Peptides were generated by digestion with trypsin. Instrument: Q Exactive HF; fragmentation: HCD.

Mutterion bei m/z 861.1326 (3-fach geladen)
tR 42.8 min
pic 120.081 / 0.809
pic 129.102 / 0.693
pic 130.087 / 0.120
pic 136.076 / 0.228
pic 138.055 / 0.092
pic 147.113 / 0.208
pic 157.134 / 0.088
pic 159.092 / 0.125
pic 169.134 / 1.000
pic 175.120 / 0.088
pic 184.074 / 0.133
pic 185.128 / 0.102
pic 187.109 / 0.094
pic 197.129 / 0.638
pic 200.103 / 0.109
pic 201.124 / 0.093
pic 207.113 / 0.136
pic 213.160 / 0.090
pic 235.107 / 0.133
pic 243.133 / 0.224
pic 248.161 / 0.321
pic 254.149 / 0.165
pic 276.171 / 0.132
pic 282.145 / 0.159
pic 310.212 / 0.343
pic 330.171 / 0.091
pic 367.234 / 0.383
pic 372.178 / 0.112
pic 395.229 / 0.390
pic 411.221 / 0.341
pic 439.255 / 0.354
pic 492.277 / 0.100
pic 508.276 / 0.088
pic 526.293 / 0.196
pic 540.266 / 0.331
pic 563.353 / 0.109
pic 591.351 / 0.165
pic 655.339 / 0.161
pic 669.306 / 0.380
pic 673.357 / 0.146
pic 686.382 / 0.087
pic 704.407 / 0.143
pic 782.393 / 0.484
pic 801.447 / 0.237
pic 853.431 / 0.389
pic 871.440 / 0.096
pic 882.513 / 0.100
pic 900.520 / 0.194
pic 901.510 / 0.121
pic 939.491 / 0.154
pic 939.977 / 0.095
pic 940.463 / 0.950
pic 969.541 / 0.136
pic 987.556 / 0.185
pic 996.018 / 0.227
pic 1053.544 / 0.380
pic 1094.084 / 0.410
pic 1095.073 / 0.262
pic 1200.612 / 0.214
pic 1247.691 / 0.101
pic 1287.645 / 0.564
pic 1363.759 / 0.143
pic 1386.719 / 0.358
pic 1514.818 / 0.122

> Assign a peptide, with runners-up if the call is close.
[Gln->pyro-Glu]-QGLLPVLESFKVSFLSALEEYTK
Assignment confidence: 0.99

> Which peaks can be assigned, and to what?
y1: 147.11
y2: 248.16
y3: 411.22
y4: 540.27
y5: 669.31
y6: 782.39
y7: 853.43
y8: 940.46
y9: 1053.54
y10: 1200.61
y11: 1287.65
y12: 1386.72
y13: 1514.82
y16++: 939.49
y17++: 996.02
y19++: 1094.08
b3: 282.15
b4: 395.23
b5: 492.28
b6: 591.35
y1-H2O: 129.10
y1-NH3: 130.09
b13-H2O: 1363.76
a3: 254.15
a4: 367.23
a6: 563.35
AL-CO internal: 157.13
PV-CO internal: 169.13
AL internal: 185.13
VS internal: 187.11
PV internal: 197.13
LS internal: 201.12
SF-CO internal: 207.11
VL internal: 213.16
SF internal: 235.11
LE internal: 243.13
FK internal: 276.17
LPV internal: 310.21
LEE internal: 372.18
PVLE internal: 439.26
PVLESF internal: 673.36
F immonium: 120.08
Y immonium: 136.08

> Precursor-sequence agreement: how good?
By calculation the m/z is 861.1315, which means an error of +1.3 ppm.

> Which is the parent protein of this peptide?
Apolipoprotein A-I (APOA1, P02647), residues 240 to 262.

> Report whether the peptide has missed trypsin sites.
Number missed: 1, directly after K11.

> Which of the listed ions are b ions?
b3, b4, b5 and b6.